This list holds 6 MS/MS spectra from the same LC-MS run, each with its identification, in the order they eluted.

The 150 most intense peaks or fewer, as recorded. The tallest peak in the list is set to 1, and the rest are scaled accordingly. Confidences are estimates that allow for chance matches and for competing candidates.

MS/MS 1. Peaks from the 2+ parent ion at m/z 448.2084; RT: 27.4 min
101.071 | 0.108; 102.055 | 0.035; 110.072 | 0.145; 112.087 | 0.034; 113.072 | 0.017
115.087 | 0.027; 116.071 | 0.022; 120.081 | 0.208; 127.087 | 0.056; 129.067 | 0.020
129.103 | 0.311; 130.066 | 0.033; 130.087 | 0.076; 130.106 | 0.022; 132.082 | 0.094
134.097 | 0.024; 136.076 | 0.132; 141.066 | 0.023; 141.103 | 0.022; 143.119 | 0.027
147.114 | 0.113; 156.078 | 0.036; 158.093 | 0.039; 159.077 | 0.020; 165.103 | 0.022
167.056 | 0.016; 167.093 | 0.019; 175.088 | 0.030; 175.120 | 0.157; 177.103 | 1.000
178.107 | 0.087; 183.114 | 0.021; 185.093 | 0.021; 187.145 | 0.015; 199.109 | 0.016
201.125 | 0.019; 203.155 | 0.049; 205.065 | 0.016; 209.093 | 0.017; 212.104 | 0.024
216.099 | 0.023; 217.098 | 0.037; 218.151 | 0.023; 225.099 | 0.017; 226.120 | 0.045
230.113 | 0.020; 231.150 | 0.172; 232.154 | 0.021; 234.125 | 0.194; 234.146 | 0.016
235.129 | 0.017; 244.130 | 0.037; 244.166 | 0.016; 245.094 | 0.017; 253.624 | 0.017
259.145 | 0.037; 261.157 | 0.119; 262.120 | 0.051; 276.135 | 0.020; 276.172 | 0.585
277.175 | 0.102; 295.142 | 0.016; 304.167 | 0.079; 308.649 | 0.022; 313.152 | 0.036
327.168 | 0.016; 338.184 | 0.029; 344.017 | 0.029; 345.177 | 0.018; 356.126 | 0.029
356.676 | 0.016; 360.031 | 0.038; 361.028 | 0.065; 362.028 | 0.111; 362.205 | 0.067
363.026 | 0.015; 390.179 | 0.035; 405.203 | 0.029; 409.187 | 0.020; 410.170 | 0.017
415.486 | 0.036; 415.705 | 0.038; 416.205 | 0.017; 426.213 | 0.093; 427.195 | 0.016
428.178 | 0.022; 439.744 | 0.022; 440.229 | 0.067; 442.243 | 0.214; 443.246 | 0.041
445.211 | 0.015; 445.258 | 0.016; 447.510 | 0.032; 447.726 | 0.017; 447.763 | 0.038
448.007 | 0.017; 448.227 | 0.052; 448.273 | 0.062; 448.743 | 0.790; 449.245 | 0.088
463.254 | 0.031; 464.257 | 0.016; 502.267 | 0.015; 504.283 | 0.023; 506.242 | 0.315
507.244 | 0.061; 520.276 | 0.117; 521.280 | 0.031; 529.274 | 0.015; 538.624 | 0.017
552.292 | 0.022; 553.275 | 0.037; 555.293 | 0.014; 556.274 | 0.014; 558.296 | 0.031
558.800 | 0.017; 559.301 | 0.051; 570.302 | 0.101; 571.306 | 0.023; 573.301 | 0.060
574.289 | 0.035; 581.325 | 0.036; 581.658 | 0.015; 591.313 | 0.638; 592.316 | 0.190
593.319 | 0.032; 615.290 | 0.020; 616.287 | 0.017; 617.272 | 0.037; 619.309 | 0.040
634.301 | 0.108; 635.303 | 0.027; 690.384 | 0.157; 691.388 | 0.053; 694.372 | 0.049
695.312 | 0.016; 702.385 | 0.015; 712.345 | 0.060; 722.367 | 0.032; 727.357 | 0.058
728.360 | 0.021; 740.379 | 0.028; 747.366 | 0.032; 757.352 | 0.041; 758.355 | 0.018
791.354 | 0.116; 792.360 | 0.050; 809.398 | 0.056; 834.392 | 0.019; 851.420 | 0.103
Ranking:
#1 NFQPM[Oxidation]SR, probability 95%
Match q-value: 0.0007
Order not fixed by the main ion series: N1-F2, M5-S6
Peak identities: 506.242 = y_4+, 442.243 = y_4-CH4SO+, 120.081 = immonium F, 234.125 = a_2+, 175.120 = y_1+, 101.071 = immonium Q, 634.301 = y_5+, 570.302 = y_5-CH4SO+, 507.244 = y_4+ 13C, 262.120 = b_2+, 443.246 = y_4-CH4SO+ 13C, 158.093 = y_1-NH3+, 617.272 = y_5-NH3+, 390.179 = b_3+, 112.087 = immonium R-NH3, 635.303 = y_5+ 13C, 571.306 = y_5-CH4SO+ 13C, 308.649 = y_5-H2O++, 409.187 = y_3+, 253.624 = y_4++, 245.094 = b_2-NH3+, 235.129 = a_2+ 13C

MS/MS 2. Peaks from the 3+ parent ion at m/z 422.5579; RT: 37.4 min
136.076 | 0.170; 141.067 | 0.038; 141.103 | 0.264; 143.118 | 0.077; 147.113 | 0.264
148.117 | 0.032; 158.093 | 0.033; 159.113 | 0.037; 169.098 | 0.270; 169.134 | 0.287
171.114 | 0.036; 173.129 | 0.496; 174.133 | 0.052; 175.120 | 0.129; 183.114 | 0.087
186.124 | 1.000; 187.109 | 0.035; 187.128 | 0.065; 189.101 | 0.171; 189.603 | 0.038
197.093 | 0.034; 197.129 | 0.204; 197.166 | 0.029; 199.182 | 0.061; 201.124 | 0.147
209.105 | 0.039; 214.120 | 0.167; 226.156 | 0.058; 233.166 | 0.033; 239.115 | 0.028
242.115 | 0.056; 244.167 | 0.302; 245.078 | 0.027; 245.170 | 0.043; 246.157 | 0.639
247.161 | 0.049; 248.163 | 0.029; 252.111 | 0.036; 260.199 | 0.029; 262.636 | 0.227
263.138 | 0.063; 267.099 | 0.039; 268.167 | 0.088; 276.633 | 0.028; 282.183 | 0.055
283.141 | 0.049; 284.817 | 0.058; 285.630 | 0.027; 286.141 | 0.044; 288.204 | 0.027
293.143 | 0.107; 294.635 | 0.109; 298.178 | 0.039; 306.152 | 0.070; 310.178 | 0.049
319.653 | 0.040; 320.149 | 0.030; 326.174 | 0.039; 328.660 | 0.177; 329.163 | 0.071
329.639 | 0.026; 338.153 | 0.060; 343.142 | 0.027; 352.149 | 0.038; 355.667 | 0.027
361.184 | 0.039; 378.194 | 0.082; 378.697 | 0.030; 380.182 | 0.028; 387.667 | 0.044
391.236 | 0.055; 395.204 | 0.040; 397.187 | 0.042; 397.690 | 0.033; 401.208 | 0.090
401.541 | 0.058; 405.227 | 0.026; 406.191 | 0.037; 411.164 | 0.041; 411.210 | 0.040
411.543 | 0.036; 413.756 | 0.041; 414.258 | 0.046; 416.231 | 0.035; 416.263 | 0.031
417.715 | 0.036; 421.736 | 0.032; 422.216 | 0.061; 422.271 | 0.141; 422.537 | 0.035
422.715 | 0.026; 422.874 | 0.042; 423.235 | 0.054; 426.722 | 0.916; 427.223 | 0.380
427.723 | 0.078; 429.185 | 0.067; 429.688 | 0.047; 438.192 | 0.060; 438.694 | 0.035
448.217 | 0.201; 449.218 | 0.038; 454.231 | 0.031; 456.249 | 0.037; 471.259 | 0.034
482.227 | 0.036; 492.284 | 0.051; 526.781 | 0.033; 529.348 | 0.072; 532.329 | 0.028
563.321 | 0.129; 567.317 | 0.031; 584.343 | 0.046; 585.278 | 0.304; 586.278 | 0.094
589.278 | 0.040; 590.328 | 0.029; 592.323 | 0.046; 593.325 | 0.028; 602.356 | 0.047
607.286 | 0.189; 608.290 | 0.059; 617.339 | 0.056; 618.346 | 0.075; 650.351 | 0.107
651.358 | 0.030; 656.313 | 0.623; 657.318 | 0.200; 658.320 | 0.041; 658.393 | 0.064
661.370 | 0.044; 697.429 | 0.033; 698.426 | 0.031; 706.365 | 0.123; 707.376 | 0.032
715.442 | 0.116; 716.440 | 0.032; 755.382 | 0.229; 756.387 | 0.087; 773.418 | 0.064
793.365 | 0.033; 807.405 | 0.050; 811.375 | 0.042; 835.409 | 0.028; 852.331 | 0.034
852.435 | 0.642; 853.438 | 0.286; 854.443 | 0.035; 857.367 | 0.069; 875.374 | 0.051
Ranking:
#1 NVSLPVAHSDAR, probability 99%
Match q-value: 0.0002
Order not fixed by the main ion series: N1-V2, S3-L4
Peak identities: 186.124 = a_2+, 426.722 = y_8++, 852.435 = y_8+, 246.157 = y_2+, 656.313 = y_6+, 173.129 = int(SL-CO), 427.223 = y_8++ 13C, 585.278 = y_5+, 169.134 = int(PV-CO), 853.438 = y_8+ 13C, 169.098 = int(VS-H2O), 755.382 = y_7+, 197.129 = int(PV), 448.217 = y_4+, 657.318 = y_6+ 13C, 607.286 = int(PVAHSD), 328.660 = y_6++, 214.120 = b_2+, 201.124 = int(SL), 175.120 = y_1+, 293.143 = y_5++, 586.278 = y_5+ 13C, 268.167 = int(PVA), 183.114 = int(SL-H2O), 756.387 = y_7+ 13C, 378.194 = y_7++, 427.723 = y_8++ 13C2, 143.118 = int(VA-CO), 329.163 = y_6++ 13C, 187.128 = a_2+ 13C, 608.290 = int(PVAHSD) 13C, 174.133 = int(SL-CO) 13C, 283.141 = b_3-H2O+, 247.161 = y_2+ 13C, 411.164 = int(AHSD), 658.320 = y_6+ 13C2, 395.204 = int(VAHS), 319.653 = y_6-H2O++, 298.178 = int(SLP), 209.105 = int(AH), 361.184 = y_3+, 449.218 = y_4+ 13C, 159.113 = int(VS-CO), 171.114 = int(VA), 417.715 = y_8-H2O++, 854.443 = y_8+ 13C2, 187.109 = int(VS), 197.093 = b_2-NH3+, 526.781 = y_10++, 158.093 = y_1-NH3+, 320.149 = y_6-NH3++, 378.697 = y_7++ 13C, 835.409 = y_8-NH3+, 405.227 = int(PVAH)
Likely co-fragmented peptide: KLNDLIK (2+), giving 147.113 = y_1+, 260.199 = y_2+, 471.259 = b_4+, 584.343 = b_5+, 602.356 = y_5+, 697.429 = b_6+, 715.442 = y_6+

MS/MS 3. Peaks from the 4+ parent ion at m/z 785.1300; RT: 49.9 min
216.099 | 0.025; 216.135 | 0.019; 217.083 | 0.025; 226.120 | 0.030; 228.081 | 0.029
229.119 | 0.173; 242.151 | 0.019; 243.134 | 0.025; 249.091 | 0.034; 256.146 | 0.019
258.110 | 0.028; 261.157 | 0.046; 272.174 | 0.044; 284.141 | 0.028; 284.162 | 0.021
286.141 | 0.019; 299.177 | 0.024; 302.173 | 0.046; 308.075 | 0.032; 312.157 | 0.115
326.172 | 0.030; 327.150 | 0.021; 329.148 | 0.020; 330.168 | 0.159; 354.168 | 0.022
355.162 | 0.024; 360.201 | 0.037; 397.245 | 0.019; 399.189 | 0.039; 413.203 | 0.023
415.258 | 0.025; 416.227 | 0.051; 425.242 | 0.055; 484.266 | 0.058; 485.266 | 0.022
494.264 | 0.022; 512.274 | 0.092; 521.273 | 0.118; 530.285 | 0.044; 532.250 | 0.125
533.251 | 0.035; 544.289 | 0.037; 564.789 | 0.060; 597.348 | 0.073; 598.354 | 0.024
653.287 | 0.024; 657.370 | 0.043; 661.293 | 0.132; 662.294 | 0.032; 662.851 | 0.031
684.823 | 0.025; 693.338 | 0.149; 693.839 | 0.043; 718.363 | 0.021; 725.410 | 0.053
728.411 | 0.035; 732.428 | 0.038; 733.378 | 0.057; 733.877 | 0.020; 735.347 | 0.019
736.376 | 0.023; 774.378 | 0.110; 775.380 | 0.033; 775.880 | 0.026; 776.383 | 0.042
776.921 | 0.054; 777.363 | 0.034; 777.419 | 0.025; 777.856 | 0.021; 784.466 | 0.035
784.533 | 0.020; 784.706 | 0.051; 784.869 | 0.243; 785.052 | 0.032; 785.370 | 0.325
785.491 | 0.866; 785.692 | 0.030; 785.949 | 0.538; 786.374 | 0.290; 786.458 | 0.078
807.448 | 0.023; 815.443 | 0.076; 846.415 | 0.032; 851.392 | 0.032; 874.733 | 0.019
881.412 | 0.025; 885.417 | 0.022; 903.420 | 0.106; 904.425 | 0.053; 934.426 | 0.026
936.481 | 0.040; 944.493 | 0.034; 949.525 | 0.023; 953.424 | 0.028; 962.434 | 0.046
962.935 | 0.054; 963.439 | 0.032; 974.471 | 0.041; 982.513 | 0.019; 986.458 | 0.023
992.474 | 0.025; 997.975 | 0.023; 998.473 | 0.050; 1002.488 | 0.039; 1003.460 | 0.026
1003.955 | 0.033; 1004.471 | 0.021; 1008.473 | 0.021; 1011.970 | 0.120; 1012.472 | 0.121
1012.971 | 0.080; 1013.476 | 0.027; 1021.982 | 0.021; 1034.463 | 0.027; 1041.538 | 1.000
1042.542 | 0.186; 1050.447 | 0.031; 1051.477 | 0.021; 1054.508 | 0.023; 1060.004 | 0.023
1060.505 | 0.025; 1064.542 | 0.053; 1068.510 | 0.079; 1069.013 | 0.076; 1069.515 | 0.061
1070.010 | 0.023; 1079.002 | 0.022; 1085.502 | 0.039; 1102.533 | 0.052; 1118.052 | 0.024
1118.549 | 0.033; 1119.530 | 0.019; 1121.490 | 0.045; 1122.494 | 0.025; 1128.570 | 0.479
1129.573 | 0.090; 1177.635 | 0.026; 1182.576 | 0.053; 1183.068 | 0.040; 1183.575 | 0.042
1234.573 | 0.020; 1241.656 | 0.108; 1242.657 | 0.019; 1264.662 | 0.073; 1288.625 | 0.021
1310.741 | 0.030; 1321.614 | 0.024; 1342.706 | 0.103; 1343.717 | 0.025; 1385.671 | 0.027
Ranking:
#1 RAANALQQENSENESHSGVLVELEGDNAR, probability 90%
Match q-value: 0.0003
Order not fixed by the main ion series: R1-A5, Q8-E9, N10-G18, G25-D26, N27-R29
Peak identities: 661.293 = y_6+, 532.250 = y_5+, 1012.472 = b_19++ 13C, 1011.970 = b_19++, 774.378 = y_7+, 903.420 = y_8+, 1012.971 = b_19++ 13C2, 1068.510 = b_20++, 1069.013 = b_20++ 13C, 597.348 = b_6+, 1069.515 = b_20++ 13C2, 484.266 = b_5+, 962.935 = b_18++ 13C, 1182.576 = b_22++, 904.425 = y_8+ 13C, 725.410 = b_7+, 962.434 = b_18++, 1183.575 = b_22++ 13C2, 1183.068 = b_22++ 13C, 1002.488 = y_9+, 360.201 = y_3+, 533.251 = y_5+ 13C, 1003.955 = b_19-NH3++ 13C, 775.380 = y_7+ 13C, 1118.549 = b_21++ 13C, 662.294 = y_6+ 13C, 963.439 = b_18++ 13C2, 953.424 = b_18-H2O++, 1013.476 = b_19++ 13C3, 1003.460 = b_19-NH3++, 1060.505 = b_20-NH3++ 13C, 881.412 = b_16-H2O++, 598.354 = b_6+ 13C, 1118.052 = b_21++, 299.177 = b_6++, 1070.010 = b_20++ 13C3, 1060.004 = b_20-NH3++, 485.266 = b_5+ 13C, 885.417 = y_24+++, 982.513 = b_9+
Likely co-fragmented peptide: VETLSPESALQGSPR (2+), giving 229.119 = b_2+, 272.174 = y_2+, 330.168 = b_3+, 416.227 = y_4+, 530.285 = b_5+, 544.289 = y_5+, 657.370 = y_6+, 728.411 = y_7+, 815.443 = y_8+, 1041.538 = y_10+, 1128.570 = y_11+, 1241.656 = y_12+, 1342.706 = y_13+

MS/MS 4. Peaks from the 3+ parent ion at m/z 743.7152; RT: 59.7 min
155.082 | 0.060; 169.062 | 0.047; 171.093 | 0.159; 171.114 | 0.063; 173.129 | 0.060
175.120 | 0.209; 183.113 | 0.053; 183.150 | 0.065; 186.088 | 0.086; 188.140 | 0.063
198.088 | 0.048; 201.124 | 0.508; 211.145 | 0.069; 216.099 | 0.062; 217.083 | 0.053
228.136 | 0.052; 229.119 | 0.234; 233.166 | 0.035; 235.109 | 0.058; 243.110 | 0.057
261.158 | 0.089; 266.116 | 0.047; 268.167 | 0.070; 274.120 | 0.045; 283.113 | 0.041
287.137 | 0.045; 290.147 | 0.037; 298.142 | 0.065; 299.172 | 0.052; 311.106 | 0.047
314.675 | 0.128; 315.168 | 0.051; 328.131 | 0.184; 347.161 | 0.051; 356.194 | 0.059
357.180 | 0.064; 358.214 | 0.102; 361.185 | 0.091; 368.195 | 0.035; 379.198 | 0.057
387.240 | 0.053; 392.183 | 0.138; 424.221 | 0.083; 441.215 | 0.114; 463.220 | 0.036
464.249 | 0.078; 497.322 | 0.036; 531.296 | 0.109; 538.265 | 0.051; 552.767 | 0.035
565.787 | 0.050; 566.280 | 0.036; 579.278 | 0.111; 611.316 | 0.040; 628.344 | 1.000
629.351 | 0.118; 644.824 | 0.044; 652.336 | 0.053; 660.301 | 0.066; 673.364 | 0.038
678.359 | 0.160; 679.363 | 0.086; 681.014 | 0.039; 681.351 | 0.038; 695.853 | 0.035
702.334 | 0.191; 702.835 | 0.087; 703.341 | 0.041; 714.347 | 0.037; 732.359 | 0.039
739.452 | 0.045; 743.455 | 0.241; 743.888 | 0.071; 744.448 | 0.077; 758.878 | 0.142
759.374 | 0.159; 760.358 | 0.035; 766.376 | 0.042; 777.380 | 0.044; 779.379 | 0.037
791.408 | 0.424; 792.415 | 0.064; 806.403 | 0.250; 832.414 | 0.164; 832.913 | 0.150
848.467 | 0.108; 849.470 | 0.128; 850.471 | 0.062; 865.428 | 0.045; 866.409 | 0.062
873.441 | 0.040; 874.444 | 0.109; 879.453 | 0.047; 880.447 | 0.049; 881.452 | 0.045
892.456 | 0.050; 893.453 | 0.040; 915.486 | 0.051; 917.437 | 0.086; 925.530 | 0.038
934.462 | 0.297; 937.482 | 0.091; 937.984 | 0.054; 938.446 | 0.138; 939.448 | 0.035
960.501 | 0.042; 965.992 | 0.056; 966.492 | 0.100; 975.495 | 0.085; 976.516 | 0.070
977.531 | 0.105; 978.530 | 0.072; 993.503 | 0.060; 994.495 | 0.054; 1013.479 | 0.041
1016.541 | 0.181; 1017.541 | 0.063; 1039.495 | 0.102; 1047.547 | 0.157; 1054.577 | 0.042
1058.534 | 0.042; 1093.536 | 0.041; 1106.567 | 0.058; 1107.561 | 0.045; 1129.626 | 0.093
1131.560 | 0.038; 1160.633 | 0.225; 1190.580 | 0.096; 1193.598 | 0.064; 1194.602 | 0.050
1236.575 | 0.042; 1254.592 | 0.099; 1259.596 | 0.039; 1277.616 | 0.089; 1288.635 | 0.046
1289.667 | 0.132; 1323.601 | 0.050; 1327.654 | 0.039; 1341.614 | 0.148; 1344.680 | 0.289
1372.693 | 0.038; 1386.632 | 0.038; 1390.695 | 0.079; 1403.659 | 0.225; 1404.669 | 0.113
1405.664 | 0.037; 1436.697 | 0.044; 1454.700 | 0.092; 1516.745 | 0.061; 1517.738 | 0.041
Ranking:
#1 LGQGPLFINSAHDLDINYNK, probability 90%
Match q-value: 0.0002
Order not fixed by the main ion series: P5-L6, N9-A11, H12-D13, D15-I16, N19-K20
Peak identities: 1403.659 = y_12+, 702.334 = y_12++, 832.414 = y_14++, 759.374 = y_13++ 13C, 832.913 = y_14++ 13C, 758.878 = y_13++, 1404.669 = y_12+ 13C, 966.492 = y_17++ 13C, 937.482 = y_16++, 261.158 = y_2+, 702.835 = y_12++ 13C, 424.221 = y_3+, 171.114 = b_2+, 1516.745 = y_13+, 356.194 = b_4+, 965.992 = y_17++, 937.984 = y_16++ 13C, 299.172 = b_3+, 538.265 = y_4+, 880.447 = y_15-NH3++, 879.453 = y_7+, 766.376 = y_6+, 1058.534 = y_19++, 1517.738 = y_13+ 13C, 703.341 = y_12++ 13C2, 1386.632 = y_12-NH3+, 1405.664 = y_12+ 13C2, 566.280 = y_9++

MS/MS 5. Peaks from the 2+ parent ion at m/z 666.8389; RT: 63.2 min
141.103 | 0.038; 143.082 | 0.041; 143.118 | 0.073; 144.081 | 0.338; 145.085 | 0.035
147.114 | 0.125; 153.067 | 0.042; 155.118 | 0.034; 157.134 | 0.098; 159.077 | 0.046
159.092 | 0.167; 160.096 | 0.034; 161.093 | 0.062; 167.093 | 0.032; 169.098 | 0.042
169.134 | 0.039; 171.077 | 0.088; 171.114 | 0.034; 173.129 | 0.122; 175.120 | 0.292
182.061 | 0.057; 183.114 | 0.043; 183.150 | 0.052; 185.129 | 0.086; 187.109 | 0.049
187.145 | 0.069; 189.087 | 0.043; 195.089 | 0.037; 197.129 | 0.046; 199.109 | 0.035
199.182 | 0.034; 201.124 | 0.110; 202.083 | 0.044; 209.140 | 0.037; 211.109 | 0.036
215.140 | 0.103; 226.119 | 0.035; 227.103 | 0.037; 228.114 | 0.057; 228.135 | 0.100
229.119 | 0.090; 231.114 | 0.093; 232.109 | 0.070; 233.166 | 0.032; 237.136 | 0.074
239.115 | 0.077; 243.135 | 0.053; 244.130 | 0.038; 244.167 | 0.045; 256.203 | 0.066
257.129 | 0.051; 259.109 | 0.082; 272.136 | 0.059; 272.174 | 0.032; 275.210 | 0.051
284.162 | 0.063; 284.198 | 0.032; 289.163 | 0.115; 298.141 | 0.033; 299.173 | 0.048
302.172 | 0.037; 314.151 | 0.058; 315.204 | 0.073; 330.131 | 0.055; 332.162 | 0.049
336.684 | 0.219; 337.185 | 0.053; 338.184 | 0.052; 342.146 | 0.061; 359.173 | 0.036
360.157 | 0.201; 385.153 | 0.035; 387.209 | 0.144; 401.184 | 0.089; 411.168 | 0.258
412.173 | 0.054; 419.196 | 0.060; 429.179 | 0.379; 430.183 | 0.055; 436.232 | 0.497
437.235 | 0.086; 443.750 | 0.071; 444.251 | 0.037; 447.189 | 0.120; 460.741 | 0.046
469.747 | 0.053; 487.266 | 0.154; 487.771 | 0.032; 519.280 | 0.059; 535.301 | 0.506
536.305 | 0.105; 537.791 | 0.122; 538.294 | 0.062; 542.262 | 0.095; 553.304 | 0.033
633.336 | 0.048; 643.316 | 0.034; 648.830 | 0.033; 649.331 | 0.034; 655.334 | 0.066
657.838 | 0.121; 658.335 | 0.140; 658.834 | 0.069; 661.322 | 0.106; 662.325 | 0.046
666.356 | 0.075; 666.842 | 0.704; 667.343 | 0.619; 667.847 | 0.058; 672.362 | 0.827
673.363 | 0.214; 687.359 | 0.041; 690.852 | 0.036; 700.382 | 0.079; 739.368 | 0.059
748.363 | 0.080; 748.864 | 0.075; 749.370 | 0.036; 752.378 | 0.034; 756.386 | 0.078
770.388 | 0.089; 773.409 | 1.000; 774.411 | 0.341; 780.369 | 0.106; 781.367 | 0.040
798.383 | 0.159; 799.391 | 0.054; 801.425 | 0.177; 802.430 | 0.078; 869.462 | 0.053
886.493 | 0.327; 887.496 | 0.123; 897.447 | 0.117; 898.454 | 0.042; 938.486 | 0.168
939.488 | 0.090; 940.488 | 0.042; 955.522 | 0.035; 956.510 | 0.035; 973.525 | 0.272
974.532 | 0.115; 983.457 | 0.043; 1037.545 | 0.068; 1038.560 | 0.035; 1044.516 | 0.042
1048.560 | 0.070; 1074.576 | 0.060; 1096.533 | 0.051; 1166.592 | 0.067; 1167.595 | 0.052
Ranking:
#1 [Gln->pyro-Glu]-QFTSLTHVFNR, probability 99%
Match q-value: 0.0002
Order not fixed by the main ion series: Q1-F2
Peak identities: 773.409 = y_6+, 672.362 = y_5+, 666.842 = p++, 667.343 = p++ 13C, 535.301 = y_4+, 436.232 = y_3+, 429.179 = b_4-H2O+, 774.411 = y_6+ 13C, 886.493 = y_7+, 175.120 = y_1+, 973.525 = y_8+, 336.684 = y_5++, 673.363 = y_5+ 13C, 360.157 = b_3+, 798.383 = b_7+, 487.266 = y_8++, 387.209 = y_6++, 658.335 = p-H2O++ 13C, 887.496 = y_7+ 13C, 173.129 = int(SL-CO), 537.791 = y_9++, 657.838 = p-H2O++, 447.189 = b_4+, 897.447 = b_8+, 974.532 = y_8+ 13C, 289.163 = y_2+, 201.124 = int(SL), 661.322 = b_6+, 780.369 = b_7-H2O+, 536.305 = y_4+ 13C, 215.140 = int(LT), 542.262 = b_5-H2O+, 231.114 = a_2+, 770.388 = a_7+, 171.077 = int(TS-H2O), 437.235 = y_3+ 13C, 259.109 = b_2+, 756.386 = y_6-NH3+, 239.115 = int(TH), 237.136 = int(HV), 443.750 = y_7++, 187.145 = int(LT-CO), 658.834 = p-H2O++ 13C2, 655.334 = y_5-NH3+, 284.162 = int(TSL-H2O), 538.294 = y_9++ 13C, 161.093 = int(TS-CO), 342.146 = b_3-H2O+, 419.196 = a_4+, 1074.576 = y_9+, 272.136 = y_2-NH3+, 667.847 = p++ 13C2, 430.183 = b_4-H2O+ 13C, 799.391 = b_7+ 13C, 869.462 = y_7-NH3+, 337.185 = y_5++ 13C, 338.184 = int(THV), 332.162 = a_3+, 197.129 = int(LT-H2O), 662.325 = b_6+ 13C, 183.114 = int(SL-H2O), 189.087 = int(TS), 898.454 = b_8+ 13C, 1044.516 = b_9+, 781.367 = b_7-H2O+ 13C, 444.251 = y_7++ 13C, 302.172 = int(TSL), 209.140 = int(HV-CO), 955.522 = y_8-H2O+, 643.316 = b_6-H2O+, 487.771 = y_8++ 13C

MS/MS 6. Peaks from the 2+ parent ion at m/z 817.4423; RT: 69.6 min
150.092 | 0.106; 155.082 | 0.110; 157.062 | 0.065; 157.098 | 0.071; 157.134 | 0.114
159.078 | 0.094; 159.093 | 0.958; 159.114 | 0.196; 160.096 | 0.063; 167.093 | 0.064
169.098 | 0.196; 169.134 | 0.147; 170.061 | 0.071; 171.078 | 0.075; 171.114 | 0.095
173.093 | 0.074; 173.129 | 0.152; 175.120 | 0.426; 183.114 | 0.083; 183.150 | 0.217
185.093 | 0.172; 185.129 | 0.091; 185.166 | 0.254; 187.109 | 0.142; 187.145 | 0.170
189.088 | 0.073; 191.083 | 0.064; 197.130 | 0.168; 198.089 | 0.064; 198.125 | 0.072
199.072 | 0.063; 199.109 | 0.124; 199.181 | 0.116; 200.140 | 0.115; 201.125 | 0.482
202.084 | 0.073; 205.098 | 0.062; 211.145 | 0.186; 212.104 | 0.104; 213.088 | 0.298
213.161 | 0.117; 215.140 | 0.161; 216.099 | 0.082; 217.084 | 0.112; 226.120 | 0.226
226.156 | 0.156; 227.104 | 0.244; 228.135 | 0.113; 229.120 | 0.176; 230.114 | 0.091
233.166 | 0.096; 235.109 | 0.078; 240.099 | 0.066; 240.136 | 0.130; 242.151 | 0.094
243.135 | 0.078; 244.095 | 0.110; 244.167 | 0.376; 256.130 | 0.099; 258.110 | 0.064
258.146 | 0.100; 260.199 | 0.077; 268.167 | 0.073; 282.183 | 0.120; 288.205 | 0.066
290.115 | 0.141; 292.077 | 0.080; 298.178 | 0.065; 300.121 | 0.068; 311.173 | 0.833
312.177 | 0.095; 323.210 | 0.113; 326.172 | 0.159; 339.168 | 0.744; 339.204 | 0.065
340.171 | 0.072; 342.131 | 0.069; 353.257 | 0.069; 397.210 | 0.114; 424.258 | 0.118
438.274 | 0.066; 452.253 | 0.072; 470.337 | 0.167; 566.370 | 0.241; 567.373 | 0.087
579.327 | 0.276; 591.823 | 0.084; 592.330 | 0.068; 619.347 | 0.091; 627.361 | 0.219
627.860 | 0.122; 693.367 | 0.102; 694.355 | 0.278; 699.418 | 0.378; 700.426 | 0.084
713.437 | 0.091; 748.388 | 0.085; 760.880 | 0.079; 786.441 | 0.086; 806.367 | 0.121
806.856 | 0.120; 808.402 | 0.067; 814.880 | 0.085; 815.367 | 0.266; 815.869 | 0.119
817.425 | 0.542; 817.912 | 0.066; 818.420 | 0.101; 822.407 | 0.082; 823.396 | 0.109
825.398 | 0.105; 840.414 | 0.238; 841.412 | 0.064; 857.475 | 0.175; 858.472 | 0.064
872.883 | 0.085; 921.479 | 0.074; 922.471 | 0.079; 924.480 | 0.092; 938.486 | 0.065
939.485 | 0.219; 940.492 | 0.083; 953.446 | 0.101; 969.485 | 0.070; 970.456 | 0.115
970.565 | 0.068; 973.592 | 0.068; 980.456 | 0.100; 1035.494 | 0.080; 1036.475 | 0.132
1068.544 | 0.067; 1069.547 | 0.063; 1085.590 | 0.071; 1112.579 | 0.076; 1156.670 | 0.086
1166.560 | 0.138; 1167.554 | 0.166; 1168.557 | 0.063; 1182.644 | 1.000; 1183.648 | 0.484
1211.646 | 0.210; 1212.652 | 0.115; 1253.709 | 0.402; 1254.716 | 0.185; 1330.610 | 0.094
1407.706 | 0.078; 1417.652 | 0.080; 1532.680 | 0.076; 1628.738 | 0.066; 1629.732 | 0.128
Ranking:
#1 [Gln->pyro-Glu]-QGAVIPDIASLNEVPK, probability 90%
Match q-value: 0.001
Order not fixed by the main ion series: Q1-A3, S10-V14, P15-K16
Peak identities: 1182.644 = y_11+, 311.173 = a_4+, 339.168 = b_4+, 1183.648 = y_11+ 13C, 244.167 = y_2+, 857.475 = y_8+, 226.156 = y_2-H2O+, 424.258 = a_5+, 212.104 = a_3+, 312.177 = a_4+ 13C, 786.441 = y_7+, 591.823 = y_11++, 340.171 = b_4+ 13C, 452.253 = b_5+, 1085.590 = y_10+, 970.565 = y_9+, 592.330 = y_11++ 13C, 240.099 = b_3+, 858.472 = y_8+ 13C

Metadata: Peptides were produced with trypsin as the protease. These are HCD spectra acquired on Orbitrap Fusion.